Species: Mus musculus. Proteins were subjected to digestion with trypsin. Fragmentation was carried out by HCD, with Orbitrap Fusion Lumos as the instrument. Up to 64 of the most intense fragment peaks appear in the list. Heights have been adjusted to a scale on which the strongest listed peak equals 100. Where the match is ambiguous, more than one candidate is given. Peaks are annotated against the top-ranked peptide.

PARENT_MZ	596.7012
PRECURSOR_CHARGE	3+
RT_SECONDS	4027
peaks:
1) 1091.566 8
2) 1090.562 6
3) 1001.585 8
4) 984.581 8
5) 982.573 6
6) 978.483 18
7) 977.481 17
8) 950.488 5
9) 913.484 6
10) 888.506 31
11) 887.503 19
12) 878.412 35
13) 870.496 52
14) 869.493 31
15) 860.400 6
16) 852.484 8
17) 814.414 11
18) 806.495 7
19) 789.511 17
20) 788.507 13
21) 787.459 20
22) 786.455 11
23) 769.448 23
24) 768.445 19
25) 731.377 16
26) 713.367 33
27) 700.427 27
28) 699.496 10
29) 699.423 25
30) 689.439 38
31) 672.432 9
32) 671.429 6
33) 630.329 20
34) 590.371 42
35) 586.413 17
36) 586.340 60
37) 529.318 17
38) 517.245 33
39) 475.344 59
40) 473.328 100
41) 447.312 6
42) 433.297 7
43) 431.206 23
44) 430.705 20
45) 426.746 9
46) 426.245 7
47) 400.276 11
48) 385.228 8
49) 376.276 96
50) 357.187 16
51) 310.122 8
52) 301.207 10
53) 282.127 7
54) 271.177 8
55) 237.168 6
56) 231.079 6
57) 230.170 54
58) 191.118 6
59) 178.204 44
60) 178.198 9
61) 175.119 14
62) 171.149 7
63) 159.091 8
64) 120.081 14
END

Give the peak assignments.
376.276 y1 +K[TMT6plex]
475.344 y2 +V
590.371 y3 +D
689.439 y4 +V
788.507 y5 +V
301.207 b1 +[TMT6plex]-A
400.276 b2 +V
529.318 b3 +E
586.340 b4 +G
699.423 b5 +L
786.455 b6 +S
887.503 b7 +T
671.429 y4-H2O
768.445 b6-H2O
869.493 b7-H2O
982.573 b8-H2O
230.170 cleaved tag

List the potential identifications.
[TMT6plex]-AVEGLSTLVVDVK[TMT6plex]
Estimated probability: 99%
Other possibilities: nothing close
Probable second peptide in the scan: [TMT6plex]-GDDITM[Oxidation]VLILPK[TMT6plex], charge 3, m/z 597.02; its peaks: y2 473.328, b3 517.245, y3 586.413, b4 630.329, y4 699.496, b5 731.377, b6 878.412, b7 977.481, b8 1090.562